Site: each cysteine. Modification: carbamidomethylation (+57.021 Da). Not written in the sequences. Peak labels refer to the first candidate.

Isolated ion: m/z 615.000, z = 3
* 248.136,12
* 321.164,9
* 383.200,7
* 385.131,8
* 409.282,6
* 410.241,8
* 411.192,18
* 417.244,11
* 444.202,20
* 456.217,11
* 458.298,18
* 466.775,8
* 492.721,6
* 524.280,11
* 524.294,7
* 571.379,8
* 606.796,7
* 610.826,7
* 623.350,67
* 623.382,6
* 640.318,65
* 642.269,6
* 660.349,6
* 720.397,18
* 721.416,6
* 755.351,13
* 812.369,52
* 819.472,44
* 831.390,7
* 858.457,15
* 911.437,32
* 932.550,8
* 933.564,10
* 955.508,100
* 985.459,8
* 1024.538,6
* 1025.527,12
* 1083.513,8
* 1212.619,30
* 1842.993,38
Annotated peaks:
444.202 y_3 +HCK
640.318 y_5 +PV
755.351 y_6 +D
812.369 y_7 +G
911.437 y_8 +V
456.217 y_8^2
1024.538 y_9 +L
610.826 y_11^2 +PV
660.349 y_12^2 +V
411.192 b_4
524.280 b_5 +I
623.350 b_6 +V
720.397 b_7 +P
819.472 b_8 +V
410.241 b_8^2
932.550 b_9 +L
466.775 b_9^2
383.200 a_4
1842.993 p
409.282 int. IVPV
Peptide: SVSHIVPVLVGDPVHCK
Estimated probability: 0.99
Could also be: none
Elemental formula: C82H135N23O23S
Monoisotopic mass: 1841.9822 Da
Matched intensity: 60%
Bond coverage: 10 of 16
Observed mass: 1841.978 Da
Peptide ends: one end was not made by the enzyme

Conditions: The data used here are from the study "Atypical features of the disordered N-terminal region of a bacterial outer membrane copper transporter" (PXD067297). Origin (species): Caulobacter vibrioides NA1000. Recorded for this sample: strain: NA1000; medium: PYE. Enzyme: trypsin. These spectra were measured on timsTOF Pro.